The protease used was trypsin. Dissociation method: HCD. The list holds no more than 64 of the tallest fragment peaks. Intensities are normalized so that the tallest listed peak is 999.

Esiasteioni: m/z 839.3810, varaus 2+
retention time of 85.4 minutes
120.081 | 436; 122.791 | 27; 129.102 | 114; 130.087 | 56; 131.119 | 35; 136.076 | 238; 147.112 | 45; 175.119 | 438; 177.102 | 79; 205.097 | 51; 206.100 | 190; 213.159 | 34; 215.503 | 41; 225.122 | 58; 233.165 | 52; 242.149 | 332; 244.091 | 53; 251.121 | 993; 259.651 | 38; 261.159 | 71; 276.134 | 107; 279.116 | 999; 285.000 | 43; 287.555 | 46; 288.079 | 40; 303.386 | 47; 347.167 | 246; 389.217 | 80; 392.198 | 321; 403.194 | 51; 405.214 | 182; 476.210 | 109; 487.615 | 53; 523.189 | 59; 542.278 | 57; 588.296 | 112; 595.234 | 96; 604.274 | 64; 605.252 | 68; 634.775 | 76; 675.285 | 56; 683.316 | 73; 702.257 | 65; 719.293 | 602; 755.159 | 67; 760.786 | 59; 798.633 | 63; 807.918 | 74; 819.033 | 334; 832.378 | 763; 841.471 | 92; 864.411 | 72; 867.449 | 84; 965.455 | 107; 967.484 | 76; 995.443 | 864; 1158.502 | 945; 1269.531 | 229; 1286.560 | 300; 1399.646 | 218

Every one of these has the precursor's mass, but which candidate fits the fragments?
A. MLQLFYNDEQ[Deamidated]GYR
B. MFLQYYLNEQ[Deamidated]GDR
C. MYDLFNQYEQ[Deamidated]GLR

It is B, MFLQYYLNEQ[Deamidated]GDR.

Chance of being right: 98%
Fragment annotation:
ion	m/z
immonium F	120.081
immonium Y	136.076
y1	175.119
internal FL-CO	233.165
internal LQ	242.149
internal NE	244.091
a2	251.121
internal FL	261.159
b2	279.116
y3	347.167
internal FLQ	389.217
b3	392.198
internal LQY	405.214
y4	476.210
y5	605.252
y10-H2O++	634.775
b5	683.316
y6	719.293
y7	832.378
y8	995.443
y9	1158.502
y10-NH3	1269.531
y10	1286.560
y11	1399.646